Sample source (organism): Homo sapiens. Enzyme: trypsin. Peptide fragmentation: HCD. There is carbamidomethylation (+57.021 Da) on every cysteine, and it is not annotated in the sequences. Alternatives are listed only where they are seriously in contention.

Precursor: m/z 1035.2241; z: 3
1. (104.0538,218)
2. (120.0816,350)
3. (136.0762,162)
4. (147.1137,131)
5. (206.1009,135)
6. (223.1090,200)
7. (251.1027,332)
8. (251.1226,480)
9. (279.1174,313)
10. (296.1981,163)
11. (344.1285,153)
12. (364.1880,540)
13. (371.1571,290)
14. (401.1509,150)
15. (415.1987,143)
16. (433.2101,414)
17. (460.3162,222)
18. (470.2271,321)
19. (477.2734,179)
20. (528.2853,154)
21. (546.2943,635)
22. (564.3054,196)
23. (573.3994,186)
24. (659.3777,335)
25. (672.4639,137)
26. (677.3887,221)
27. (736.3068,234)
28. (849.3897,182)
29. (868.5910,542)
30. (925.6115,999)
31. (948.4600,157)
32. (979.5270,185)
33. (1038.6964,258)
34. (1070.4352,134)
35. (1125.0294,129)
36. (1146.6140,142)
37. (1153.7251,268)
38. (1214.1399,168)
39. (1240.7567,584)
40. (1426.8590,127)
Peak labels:
147.1137 y1
460.3162 y4
573.3994 y5
672.4639 y6
868.5910 y8
925.6115 y9
1038.6964 y10
1153.7251 y11
1240.7567 y12
1426.8590 y14
979.5270 y19 2+
1214.1399 y24 2+
251.1027 b2
364.1880 b3
477.2734 b4
564.3054 b5
677.3887 b6
1146.6140 b11
546.2943 b5-H2O
659.3777 b6-H2O
223.1090 a2
296.1981 internal PVV
344.1285 internal PMD
371.1571 internal PTGD
401.1509 internal PMDG
470.2271 internal PTGDV
104.0538 immonium M
136.0762 immonium Y
Matches:
* SYLLSLPTGDVPMDGMSVSDLGPVVLSLLK, 0.99
Modifications: none
Monoisotopic mass: 3102.6233 Da
Intensity explained: 74%
Bonds covered: 16 of 29
Protein match: NmrA-like family domain-containing protein 1 (NMRAL1, Q9HBL8)
Protein positions: 173-202
Species: Homo sapiens
Order not shown by the fragments: S1-Y2, P7-V11, P12-M16, S17-V18, P23-V24, S27-L29